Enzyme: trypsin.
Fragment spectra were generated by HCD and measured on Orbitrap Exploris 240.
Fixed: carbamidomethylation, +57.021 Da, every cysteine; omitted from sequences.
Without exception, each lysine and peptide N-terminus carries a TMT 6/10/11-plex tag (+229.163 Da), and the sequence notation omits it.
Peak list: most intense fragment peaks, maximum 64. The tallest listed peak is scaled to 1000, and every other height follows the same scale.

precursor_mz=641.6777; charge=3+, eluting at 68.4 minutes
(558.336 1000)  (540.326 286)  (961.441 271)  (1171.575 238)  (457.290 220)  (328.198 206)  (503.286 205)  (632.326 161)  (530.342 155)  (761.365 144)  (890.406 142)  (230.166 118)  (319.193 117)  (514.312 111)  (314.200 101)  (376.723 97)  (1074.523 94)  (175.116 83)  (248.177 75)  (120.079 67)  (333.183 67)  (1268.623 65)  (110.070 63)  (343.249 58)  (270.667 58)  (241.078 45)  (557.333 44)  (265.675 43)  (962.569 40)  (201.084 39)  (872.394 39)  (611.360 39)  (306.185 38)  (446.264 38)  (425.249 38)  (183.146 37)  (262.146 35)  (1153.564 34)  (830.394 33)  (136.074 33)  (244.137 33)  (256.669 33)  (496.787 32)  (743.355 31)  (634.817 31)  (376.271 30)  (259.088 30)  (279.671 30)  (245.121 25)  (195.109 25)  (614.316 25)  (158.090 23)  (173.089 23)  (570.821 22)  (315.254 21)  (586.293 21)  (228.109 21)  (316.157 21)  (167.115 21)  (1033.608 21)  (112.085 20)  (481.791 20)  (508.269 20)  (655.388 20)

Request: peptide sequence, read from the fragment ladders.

The neutral mass is 1922.011 Da for the 3+ precursor at m/z 641.6777.

Here is the y series, read from the C-terminus and starting from water plus a proton (19.018):
y1 175.116: +156.098 = R
y2 262.146: +87.030 = S
y3 333.183: +71.037 = A
y4 446.264: +113.081 = L/I
y5 503.286: +57.022 = G
y6 632.326: +129.040 = E
y7 761.365: +129.039 = E
y8 890.406: +129.041 = E
y9 961.441: +71.035 = A
y10 1074.523: +113.082 = L/I
y11 1171.575: +97.052 = P
y12 1268.623: +97.048 = P
From: last y ion; to: whole peptide (MH+); difference: 654.40 = a gap, not read here

b series read N-terminus first; origin at a proton (1.007):
b1 343.249: +342.242 = L/I with the terminal +229.16
b2 457.290: +114.041 = N
b3 558.336: +101.046 = T
b4 655.388: +97.052 = P
b(n) 962.569: +307.181 = a gap, not read here
b(n) 1033.608: +71.039 = A

The match is the peptide LNTPPPLAEEEGLASR. Its calculated mass is 1922.031 Da. Telling L from I takes more than these masses.

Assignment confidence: confident
Explained peaks:
immonium R-NH3	112.085
y1-NH3	158.090
int PP-CO	167.115
int AE-CO	173.089
y1	175.116
int PP	195.109
int AE	201.084
whole tag	230.166
int EE-H2O	241.078
y2-H2O	244.137
y2-NH3	245.121
int EE	259.088
y2	262.146
a1	315.254
y3-NH3	316.157
y3	333.183
b1	343.249
y4	446.264
b2	457.290
y5	503.286
int PPLAE	508.269
a3	530.342
b3-H2O	540.326
b3	558.336
y11^2	586.293
y6-H2O	614.316
y6	632.326
y12^2	634.817
b4	655.388
y7-H2O	743.355
y7	761.365
y8-H2O	872.394
y8	890.406
y9	961.441
b7	962.569
b8	1033.608
y10	1074.523
y11-H2O	1153.564
y11	1171.575
y12	1268.623